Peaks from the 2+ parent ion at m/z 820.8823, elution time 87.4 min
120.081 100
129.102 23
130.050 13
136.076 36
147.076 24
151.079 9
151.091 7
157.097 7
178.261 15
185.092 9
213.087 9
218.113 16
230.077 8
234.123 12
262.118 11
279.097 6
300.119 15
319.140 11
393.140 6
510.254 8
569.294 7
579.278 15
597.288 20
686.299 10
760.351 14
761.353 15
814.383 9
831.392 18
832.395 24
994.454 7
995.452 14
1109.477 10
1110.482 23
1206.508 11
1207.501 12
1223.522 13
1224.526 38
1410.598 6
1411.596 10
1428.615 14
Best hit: NFGAFSINPAMMAAAQ
P(correct): 0.90
Modified residues: none | Formula: C72H109N19O21S2 | Calculated monoisotopic mass: 1639.7487 Da | Backbone bonds with an ion: 4 of 15 | Precursor neutral mass: 1639.750 Da | Order not shown by the fragments: N1-F2, A4-A14
Peak assignments: immonium F at 120.08 | y1 at 147.08 | y2 at 218.11 | y1-17 at 130.05 | a2 at 234.12 | b3 at 319.14 | b2 at 262.12

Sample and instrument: Origin (species): Homo sapiens. No protease was added before measurement. How were the spectra acquired? On Orbitrap Fusion Lumos, using HCD.